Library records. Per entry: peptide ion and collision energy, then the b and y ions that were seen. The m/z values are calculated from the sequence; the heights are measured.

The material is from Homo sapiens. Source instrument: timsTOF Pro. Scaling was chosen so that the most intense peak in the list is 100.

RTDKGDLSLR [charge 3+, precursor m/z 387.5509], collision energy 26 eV
mz:279.653 rel:7.0 id:b5++;
mz:288.203 rel:49.0 id:y2;
mz:337.167 rel:7.0 id:b6++;
mz:373.183 rel:18.9 id:b3;
mz:375.235 rel:100.0 id:y3;
mz:488.319 rel:32.2 id:y4;
mz:493.767 rel:15.4 id:b9++;
mz:501.278 rel:59.4 id:b4;
mz:558.299 rel:30.1 id:b5;
mz:603.346 rel:44.8 id:y5;
mz:660.367 rel:28.7 id:y6;
mz:673.326 rel:63.6 id:b6;
mz:788.462 rel:7.0 id:y7

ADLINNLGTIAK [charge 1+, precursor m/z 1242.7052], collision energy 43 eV
mz:432.282 rel:37.3 id:y4;
mz:489.303 rel:100.0 id:y5;
mz:602.387 rel:33.9 id:y6;
mz:641.325 rel:40.7 id:b6;
mz:830.473 rel:83.1 id:y8;
mz:912.479 rel:49.1 id:b9;
mz:1025.563 rel:54.2 id:b10

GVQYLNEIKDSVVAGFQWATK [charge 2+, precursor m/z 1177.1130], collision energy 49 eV
mz:248.160 rel:35.8 id:y2;
mz:285.156 rel:66.3 id:b3;
mz:319.198 rel:64.2 id:y3;
mz:448.219 rel:71.6 id:b4;
mz:505.277 rel:100.0 id:y4;
mz:561.303 rel:47.4 id:b5;
mz:633.336 rel:33.7 id:y5;
mz:675.346 rel:86.3 id:b6;
mz:780.404 rel:22.1 id:y6;
mz:804.389 rel:69.5 id:b7;
mz:837.425 rel:100.0 id:y7;
mz:908.462 rel:82.1 id:y8;
mz:917.473 rel:34.7 id:b8;
mz:1007.531 rel:33.7 id:y9;
mz:1045.568 rel:40.0 id:b9;
mz:1106.599 rel:54.7 id:y10;
mz:1160.595 rel:32.6 id:b10;
mz:1193.631 rel:54.7 id:y11;
mz:1247.627 rel:50.5 id:b11;
mz:1308.658 rel:27.4 id:y12;
mz:1346.695 rel:50.5 id:b12;
mz:1445.763 rel:76.9 id:b13;
mz:1516.801 rel:10.5 id:b14

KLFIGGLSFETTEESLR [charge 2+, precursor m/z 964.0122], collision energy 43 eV
mz:242.186 rel:60.4 id:b2;
mz:375.235 rel:43.9 id:y3;
mz:389.255 rel:45.1 id:b3;
mz:502.339 rel:100.0 id:b4;
mz:504.278 rel:14.6 id:y4;
mz:559.360 rel:27.4 id:b5;
mz:616.382 rel:46.3 id:b6;
mz:633.320 rel:21.3 id:y5;
mz:729.466 rel:63.4 id:b7;
mz:734.368 rel:23.2 id:y6;
mz:816.498 rel:51.2 id:b8;
mz:835.416 rel:32.3 id:y7;
mz:963.566 rel:32.3 id:b9;
mz:964.458 rel:7.3 id:y8;
mz:1092.609 rel:26.2 id:b10;
mz:1111.527 rel:67.7 id:y9;
mz:1193.656 rel:6.7 id:b11;
mz:1198.559 rel:27.4 id:y10;
mz:1311.643 rel:6.1 id:y11;
mz:1368.664 rel:20.7 id:y12;
mz:1425.686 rel:20.1 id:y13;
mz:1538.770 rel:24.4 id:y14;
mz:1685.838 rel:6.1 id:y15

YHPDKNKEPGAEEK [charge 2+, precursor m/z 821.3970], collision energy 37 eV
mz:276.155 rel:29.7 id:y2;
mz:301.130 rel:100.0 id:b2;
mz:405.198 rel:12.1 id:y3;
mz:476.235 rel:12.1 id:y4;
mz:513.209 rel:26.9 id:b4;
mz:533.257 rel:26.9 id:y5;
mz:630.309 rel:81.3 id:y6;
mz:641.304 rel:6.0 id:b5;
mz:755.347 rel:5.5 id:b6;
mz:759.352 rel:15.4 id:y7;
mz:883.442 rel:40.6 id:b7;
mz:887.447 rel:6.0 id:y8;
mz:1001.490 rel:23.1 id:y9;
mz:1012.485 rel:5.5 id:b8;
mz:1129.585 rel:12.1 id:y10;
mz:1237.596 rel:5.5 id:b11;
mz:1244.612 rel:12.1 id:y11;
mz:1341.664 rel:46.7 id:y12

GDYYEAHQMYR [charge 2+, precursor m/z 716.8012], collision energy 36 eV
mz:336.119 rel:44.9 id:b3;
mz:338.182 rel:52.9 id:y2;
mz:469.223 rel:76.1 id:y3;
mz:499.182 rel:8.7 id:b4;
mz:597.281 rel:100.0 id:y4;
mz:628.225 rel:36.2 id:b5;
mz:699.262 rel:17.4 id:b6;
mz:734.340 rel:37.0 id:y5;
mz:805.377 rel:66.7 id:y6;
mz:836.321 rel:7.2 id:b7;
mz:934.420 rel:30.4 id:y7;
mz:964.380 rel:62.3 id:b8;
mz:1097.483 rel:8.0 id:y8

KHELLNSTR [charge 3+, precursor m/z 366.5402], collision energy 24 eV
mz:254.648 rel:36.0 id:b4++;
mz:266.161 rel:43.3 id:b2;
mz:276.167 rel:26.7 id:y2;
mz:363.199 rel:75.3 id:y3;
mz:395.204 rel:46.7 id:b3;
mz:477.242 rel:100.0 id:y4;
mz:508.288 rel:6.7 id:b4;
mz:590.326 rel:34.7 id:y5;
mz:621.372 rel:26.0 id:b5;
mz:703.410 rel:15.3 id:y6

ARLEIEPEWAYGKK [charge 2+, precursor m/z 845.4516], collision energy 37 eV
mz:228.146 rel:100.0 id:b2;
mz:470.272 rel:42.8 id:b4;
mz:495.293 rel:55.1 id:y4;
mz:566.330 rel:44.9 id:y5;
mz:583.356 rel:81.6 id:b5;
mz:712.399 rel:87.7 id:b6;
mz:752.409 rel:95.9 id:y6;
mz:938.494 rel:91.8 id:b8;
mz:978.504 rel:46.9 id:y8;
mz:1195.611 rel:53.1 id:b10;
mz:1358.674 rel:71.4 id:b11

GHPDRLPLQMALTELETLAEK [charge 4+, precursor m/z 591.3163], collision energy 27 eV
mz:347.193 rel:78.3 id:y3;
mz:402.229 rel:65.2 id:y7++;
mz:460.277 rel:85.5 id:y4;
mz:608.816 rel:82.6 id:b11++;
mz:609.335 rel:15.9 id:y11++;
mz:665.358 rel:33.3 id:b12++;
mz:690.367 rel:17.4 id:y6;
mz:715.882 rel:100.0 id:b13++;
mz:803.451 rel:68.1 id:y7;
mz:1014.548 rel:59.4 id:b9

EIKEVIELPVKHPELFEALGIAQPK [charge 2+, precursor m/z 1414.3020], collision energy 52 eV
mz:371.229 rel:62.1 id:b3;
mz:443.261 rel:70.7 id:y4;
mz:613.367 rel:48.3 id:y6;
mz:954.551 rel:34.5 id:b8;
mz:1415.826 rel:100.0 id:b12

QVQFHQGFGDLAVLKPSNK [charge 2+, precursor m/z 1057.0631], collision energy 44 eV
mz:261.156 rel:50.0 id:y2;
mz:348.188 rel:50.0 id:y3;
mz:356.193 rel:81.1 id:b3;
mz:445.241 rel:100.0 id:y4;
mz:503.261 rel:51.7 id:b4;
mz:573.336 rel:70.7 id:y5;
mz:640.320 rel:22.4 id:b5;
mz:686.420 rel:19.0 id:y6;
mz:768.379 rel:77.6 id:b6;
mz:785.488 rel:17.2 id:y7;
mz:856.525 rel:19.0 id:y8;
mz:969.609 rel:48.3 id:y9;
mz:972.469 rel:37.9 id:b8;
mz:1144.517 rel:34.5 id:b10

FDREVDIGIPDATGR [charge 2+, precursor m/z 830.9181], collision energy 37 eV
mz:333.188 rel:28.4 id:y3;
mz:404.225 rel:96.3 id:y4;
mz:548.246 rel:34.6 id:b4;
mz:616.305 rel:43.2 id:y6;
mz:647.315 rel:100.0 id:b5;
mz:762.342 rel:14.8 id:b6;
mz:786.410 rel:16.1 id:y8;
mz:899.495 rel:59.3 id:y9;
mz:932.447 rel:33.3 id:b8;
mz:1014.521 rel:27.1 id:y10;
mz:1045.531 rel:24.7 id:b9;
mz:1113.590 rel:77.8 id:y11;
mz:1242.632 rel:13.6 id:y12;
mz:1257.611 rel:77.8 id:b11;
mz:1328.648 rel:12.3 id:b12;
mz:1486.717 rel:49.4 id:b14

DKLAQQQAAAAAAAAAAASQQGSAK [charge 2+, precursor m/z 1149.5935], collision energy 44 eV
mz:556.309 rel:100.0 id:b5;
mz:684.367 rel:90.2 id:b6;
mz:705.353 rel:39.2 id:y7;
mz:812.426 rel:66.7 id:b7;
mz:847.427 rel:45.1 id:y9;
mz:883.463 rel:47.1 id:b8;
mz:918.464 rel:100.0 id:y10;
mz:1060.538 rel:72.6 id:y12;
mz:1131.575 rel:43.1 id:y13

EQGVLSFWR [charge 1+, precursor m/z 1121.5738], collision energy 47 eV
mz:175.119 rel:17.5 id:y1;
mz:414.198 rel:77.2 id:b4;
mz:595.299 rel:45.6 id:y4;
mz:614.314 rel:54.4 id:b6;
mz:761.383 rel:50.9 id:b7;
mz:864.473 rel:43.8 id:y7;
mz:992.531 rel:100.0 id:y8